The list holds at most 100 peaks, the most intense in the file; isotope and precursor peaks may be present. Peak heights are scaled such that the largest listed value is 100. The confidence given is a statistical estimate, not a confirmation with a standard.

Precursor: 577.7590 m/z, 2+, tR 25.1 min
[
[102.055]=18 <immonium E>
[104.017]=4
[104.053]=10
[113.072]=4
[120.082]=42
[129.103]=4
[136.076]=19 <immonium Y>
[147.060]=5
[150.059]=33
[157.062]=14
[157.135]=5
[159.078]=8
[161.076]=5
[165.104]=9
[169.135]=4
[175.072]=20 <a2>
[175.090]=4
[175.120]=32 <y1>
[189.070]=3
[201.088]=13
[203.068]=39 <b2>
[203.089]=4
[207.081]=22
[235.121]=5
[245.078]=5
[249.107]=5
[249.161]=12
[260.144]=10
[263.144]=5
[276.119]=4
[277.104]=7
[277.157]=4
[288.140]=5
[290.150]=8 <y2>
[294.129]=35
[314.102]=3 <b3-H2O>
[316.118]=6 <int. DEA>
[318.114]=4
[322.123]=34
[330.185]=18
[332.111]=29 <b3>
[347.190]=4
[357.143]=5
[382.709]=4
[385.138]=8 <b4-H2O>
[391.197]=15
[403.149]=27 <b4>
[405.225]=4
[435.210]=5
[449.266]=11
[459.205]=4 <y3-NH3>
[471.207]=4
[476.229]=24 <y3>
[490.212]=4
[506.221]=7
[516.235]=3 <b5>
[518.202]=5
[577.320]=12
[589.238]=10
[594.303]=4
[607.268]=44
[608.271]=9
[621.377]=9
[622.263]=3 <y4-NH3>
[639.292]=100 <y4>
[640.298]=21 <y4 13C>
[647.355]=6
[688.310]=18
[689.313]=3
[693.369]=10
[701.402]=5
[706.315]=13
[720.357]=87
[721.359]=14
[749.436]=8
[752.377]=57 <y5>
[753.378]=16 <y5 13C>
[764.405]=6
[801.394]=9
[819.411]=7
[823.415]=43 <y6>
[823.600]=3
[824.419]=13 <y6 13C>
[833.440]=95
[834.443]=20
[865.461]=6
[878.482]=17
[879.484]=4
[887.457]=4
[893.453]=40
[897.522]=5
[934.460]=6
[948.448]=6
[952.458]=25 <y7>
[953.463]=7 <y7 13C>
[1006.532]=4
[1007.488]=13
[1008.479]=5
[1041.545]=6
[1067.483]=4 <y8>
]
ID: SDEAIYWDR (0.90)
Modifications: none | Calculated mass: 1153.5040 Da | Precursor error: -0.5 ppm | Share of listed intensity explained: 37% | From protein: Thiosulfate reductase / polysulfide reductase chain A (SAMN02745219_00144, A0A1M6AHT1) | Location: 521-529 | Precursor neutral mass: 1153.503 Da | Specificity: one end was not made by the enzyme

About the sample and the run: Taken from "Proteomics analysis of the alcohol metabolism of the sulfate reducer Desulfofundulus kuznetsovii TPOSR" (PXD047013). Sample origin: Desulfofundulus sp. TPOSR. Experimental condition: strain: TPOSR (DSM 110707); genome: GCF_011393055.1; material: cells; treatment: methanol (20 mM) as electron donor; time: mid-exponential phase. Proteins were cut into peptides with trypsin. Fragmentation: HCD; instrument: Orbitrap Exploris 480.